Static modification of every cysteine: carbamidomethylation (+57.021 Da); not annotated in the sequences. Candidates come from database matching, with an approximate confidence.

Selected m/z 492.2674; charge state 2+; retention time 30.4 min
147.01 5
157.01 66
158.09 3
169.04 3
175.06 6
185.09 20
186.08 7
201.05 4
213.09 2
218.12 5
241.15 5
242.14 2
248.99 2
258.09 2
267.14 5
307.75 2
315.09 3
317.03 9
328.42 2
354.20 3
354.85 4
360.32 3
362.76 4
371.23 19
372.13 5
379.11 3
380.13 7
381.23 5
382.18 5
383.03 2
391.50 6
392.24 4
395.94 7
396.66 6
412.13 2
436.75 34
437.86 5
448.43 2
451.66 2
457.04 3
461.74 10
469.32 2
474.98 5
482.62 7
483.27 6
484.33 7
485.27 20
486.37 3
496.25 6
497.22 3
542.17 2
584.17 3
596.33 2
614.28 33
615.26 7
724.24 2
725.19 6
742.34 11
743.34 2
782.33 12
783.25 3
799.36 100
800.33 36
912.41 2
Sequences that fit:
  ALGQENPVR	99%
Elemental formula: C41H70N14O14 | Precursor error: +0.7 ppm | Matched intensity: 61% | Cleavages seen: 7 of 8 | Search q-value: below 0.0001 | Precursor neutral mass: 982.520 Da | Residues whose order the peaks leave open: P7-V8
Marked peaks:
157.01  a2
175.06  y1
185.09  b2
242.14  b3
354.20  y3-17
371.23  y3
372.13  y3 isotope
485.27  y4
486.37  y4 isotope
614.28  y5
615.26  y5 isotope
724.24  y6-18
742.34  y6
743.34  y6 isotope
782.33  y7-17
783.25  y7-17 isotope
799.36  y7
800.33  y7 isotope
912.41  y8

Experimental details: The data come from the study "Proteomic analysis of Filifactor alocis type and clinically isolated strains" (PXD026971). Derived from Filifactor alocis. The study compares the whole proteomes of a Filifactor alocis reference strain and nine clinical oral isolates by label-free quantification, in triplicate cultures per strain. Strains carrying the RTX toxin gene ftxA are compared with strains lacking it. Protease used: trypsin. The instrument was Orbitrap Fusion, and the fragmentation method was HCD. MS2 resolution: low (0.5 m/z tolerance).